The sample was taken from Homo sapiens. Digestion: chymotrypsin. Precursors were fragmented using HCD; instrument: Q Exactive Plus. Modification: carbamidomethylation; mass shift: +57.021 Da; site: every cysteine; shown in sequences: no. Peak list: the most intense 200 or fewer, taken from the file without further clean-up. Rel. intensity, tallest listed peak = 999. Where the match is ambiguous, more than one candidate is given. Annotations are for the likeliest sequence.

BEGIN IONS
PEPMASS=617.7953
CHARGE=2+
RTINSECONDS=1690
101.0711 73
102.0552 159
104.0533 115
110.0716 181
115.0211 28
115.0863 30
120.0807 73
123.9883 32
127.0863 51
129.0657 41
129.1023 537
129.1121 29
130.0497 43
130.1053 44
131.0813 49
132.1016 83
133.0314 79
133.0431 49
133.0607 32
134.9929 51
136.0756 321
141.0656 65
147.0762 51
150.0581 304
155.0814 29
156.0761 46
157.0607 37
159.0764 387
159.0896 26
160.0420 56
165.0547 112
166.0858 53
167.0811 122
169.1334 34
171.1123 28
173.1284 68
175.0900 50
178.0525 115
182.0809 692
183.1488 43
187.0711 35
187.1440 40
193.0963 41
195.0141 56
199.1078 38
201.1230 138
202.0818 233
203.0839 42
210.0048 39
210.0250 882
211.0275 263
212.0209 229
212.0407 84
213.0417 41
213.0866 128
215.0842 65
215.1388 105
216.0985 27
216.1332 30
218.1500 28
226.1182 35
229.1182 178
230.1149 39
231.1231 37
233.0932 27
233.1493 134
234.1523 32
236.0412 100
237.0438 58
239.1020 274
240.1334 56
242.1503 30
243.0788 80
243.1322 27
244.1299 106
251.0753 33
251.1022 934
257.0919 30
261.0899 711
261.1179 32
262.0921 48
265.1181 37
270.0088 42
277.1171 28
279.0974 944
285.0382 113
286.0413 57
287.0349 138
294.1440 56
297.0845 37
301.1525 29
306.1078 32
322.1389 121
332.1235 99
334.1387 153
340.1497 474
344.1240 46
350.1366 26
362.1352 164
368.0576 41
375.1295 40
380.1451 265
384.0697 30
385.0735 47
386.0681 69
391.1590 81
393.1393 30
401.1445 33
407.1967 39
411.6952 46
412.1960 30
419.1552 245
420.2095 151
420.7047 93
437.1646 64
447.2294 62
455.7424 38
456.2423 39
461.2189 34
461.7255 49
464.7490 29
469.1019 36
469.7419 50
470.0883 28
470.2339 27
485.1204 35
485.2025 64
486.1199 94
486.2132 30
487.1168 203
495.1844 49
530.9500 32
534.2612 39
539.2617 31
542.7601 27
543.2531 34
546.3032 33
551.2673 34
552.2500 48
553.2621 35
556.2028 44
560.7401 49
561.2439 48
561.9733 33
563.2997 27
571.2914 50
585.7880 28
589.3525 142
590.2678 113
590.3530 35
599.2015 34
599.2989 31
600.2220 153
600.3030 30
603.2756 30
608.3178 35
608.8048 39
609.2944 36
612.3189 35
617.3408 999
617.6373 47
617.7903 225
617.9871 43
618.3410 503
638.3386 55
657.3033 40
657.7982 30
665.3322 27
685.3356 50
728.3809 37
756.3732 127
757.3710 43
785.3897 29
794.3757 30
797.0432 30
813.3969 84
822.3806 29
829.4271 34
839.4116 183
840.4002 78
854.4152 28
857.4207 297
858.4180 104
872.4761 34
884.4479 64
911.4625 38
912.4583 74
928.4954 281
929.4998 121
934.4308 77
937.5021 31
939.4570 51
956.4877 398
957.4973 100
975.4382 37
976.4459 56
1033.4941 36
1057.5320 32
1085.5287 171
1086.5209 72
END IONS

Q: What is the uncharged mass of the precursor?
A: M = (m/z − 1.00728) × 2 = 1233.576 Da.

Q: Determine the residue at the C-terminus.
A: Methionine, written M.

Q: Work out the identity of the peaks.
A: 150.0581 [y(1)+], 279.0974 [y(2)+], 934.4308 [y(8)+], 202.0818 [b(2)+], 301.1525 [b(3)+], 571.2914 [b(5)+], 685.3356 [b(6)+], 756.3732 [b(7)+], 857.4207 [b(8)+], 956.4877 [b(9)+], 1085.5287 [b(10)+], 261.0899 [y(2)-H2O+], 839.4116 [b(8)-H2O+], 840.4002 [b(8)-NH3+], 420.2095 [b(8)-H2O++], 420.7047 [b(8)-NH3++], 939.4570 [b(9)-NH3+], 469.7419 [b(9)-H2O++], 470.2339 [b(9)-NH3++], 534.2612 [b(10)-H2O++], 728.3809 [a(7)+], 829.4271 [a(8)+], 928.4954 [a(9)+], 1057.5320 [a(10)+], 617.7903 [prec++], 102.0552 [immonium E], 104.0533 [immonium M], 129.1121 [immonium R], 203.0839 [b(2)+ iso1], 262.0921 [y(2)-H2O+ iso1], 757.3710 [b(7)+ iso1], 858.4180 [b(8)+ iso1], 929.4998 [a(9)+ iso1], 957.4973 [b(9)+ iso1]

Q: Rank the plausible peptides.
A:
#1 SNVNRNATVEM: 0.99

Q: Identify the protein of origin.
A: Mothers against decapentaplegic homolog 2 (SMAD2, Q15796), residues 317 to 327.